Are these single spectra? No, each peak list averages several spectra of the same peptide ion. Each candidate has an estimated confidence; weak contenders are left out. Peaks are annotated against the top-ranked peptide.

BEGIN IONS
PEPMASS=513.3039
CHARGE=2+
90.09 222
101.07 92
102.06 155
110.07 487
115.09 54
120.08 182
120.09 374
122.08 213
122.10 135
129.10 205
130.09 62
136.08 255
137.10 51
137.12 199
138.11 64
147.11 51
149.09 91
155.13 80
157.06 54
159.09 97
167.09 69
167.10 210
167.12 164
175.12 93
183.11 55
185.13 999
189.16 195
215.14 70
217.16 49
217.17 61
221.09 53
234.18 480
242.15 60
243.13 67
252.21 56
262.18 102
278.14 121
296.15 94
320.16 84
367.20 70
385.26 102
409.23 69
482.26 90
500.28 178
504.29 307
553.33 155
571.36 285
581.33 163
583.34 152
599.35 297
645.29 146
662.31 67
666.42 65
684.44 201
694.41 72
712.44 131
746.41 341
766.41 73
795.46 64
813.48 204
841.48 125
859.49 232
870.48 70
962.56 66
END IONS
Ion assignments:
102.06,immonium E
136.08,immonium Y
167.12,y1-H2O
185.13,y1
252.21,a2
320.16,internal-YGV
500.28,b4
571.36,a5
583.34,y5
599.35,b5
684.44,a6
712.44,b6
746.41,y6
813.48,a7
841.48,b7
859.49,y7
Peptide: R(+10)IYGVLER(+10) (prob. 99%)
Elemental formula: C33[13C]12H76N6[15N]8O12 | Theoretical neutral mass: 1024.5933 Da | Share of listed intensity explained: 39% | Cleavages seen: 7 of 7 | From protein: Small ribosomal subunit protein uS4 (rpsD, P0A7V8)

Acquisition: Sampled organism(s): Escherichia coli. Fragmentation method: HCD.